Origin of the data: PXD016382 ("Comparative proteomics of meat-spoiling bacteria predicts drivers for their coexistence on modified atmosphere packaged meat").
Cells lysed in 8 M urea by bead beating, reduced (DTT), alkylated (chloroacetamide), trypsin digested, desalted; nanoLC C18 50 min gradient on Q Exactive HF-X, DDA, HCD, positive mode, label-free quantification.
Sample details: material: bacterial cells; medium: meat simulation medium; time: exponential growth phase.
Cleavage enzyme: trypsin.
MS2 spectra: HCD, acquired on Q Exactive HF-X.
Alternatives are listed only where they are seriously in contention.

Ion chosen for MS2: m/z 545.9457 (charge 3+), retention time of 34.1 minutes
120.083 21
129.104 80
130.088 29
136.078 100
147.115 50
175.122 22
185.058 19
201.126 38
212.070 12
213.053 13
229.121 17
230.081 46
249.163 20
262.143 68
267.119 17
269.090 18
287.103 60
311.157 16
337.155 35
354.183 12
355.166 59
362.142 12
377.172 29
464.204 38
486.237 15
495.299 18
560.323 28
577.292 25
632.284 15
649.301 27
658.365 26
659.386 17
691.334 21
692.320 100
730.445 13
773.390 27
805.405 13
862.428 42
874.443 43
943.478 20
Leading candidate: DKQNYLTDYGYKK - 99%
PTMs: none | Precursor error: +13.0 ppm | Intensity explained: 38% | Cleavages seen: 7 of 12 | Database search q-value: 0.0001 | Source protein: GTPase Era (era, A0AAW8RC94) | Organism: Carnobacterium divergens | Measured neutral mass: 1634.815 Da
Fragment ions:
m/z 147.12: y1
m/z 495.30: y4
m/z 658.37: y5
m/z 773.39: y6
m/z 874.44: y7
m/z 486.24: b4
m/z 649.30: b5
m/z 129.10: y1-H2O
m/z 130.09: y1-NH3
m/z 354.18: b3-H2O
m/z 355.17: b3-NH3
m/z 136.08: Imm-Y